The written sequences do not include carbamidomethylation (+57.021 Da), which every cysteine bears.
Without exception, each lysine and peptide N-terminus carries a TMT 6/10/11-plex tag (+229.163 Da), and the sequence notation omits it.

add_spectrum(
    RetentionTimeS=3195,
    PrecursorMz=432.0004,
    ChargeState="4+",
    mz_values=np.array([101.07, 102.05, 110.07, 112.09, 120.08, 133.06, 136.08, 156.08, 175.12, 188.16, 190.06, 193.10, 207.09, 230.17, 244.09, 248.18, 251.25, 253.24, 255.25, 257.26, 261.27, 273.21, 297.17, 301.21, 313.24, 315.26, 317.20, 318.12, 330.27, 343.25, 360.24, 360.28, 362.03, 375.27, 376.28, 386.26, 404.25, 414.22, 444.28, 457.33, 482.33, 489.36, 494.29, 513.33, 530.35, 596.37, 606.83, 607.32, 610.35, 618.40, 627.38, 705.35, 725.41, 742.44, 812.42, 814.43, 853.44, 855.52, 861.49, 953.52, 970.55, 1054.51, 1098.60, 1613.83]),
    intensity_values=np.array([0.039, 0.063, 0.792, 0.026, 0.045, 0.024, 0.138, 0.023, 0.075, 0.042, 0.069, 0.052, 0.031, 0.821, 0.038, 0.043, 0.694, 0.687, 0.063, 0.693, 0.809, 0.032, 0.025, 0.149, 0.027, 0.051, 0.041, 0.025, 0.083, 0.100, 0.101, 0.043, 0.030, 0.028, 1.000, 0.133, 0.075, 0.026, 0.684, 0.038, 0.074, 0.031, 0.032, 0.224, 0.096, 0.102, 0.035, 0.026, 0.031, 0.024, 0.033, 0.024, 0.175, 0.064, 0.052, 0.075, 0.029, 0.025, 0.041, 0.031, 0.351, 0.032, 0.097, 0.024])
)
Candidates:
1. LRNELDQNHK (0.99)
Modifications: only the fixed ones
Formula: C68[13C]8H127N21[15N]2O22
Calculated mass: 1723.9735 Da
Precursor mass error: -0.6 ppm
Cleavages seen: 7 of 9
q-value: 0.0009
Measured neutral mass: 1723.972 Da
Peaks accounted for:
- y1, 376.28
- y2, 513.33
- y3, 627.38
- b1, 343.25
- b4, 742.44
- b5, 855.52
- b6, 970.55
- b7, 1098.60
- b8^2, 606.83
- y3-NH3, 610.35
- y5-NH3, 853.44
- b2-NH3, 482.33
- b3-NH3, 596.37
- b4-NH3, 725.41
- b6-NH3, 953.52
- a1, 315.26
- imm Q, 101.07
- imm E, 102.05
- imm H, 110.07
- imm R-NH3, 112.09
- cleaved tag, 230.17

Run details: The sample was taken from Mytilus galloprovincialis. Sample details: run type: fraction series; material: gills; mixed conditions: control, solvent control (acetone) and TDCPP 10 µg/L at 7 and 28 days; extract: high pH reversed-phase peptide fraction; fraction: fraction 4. Proteins were proteolysed with trypsin. Acquired on LTQ Orbitrap Elite.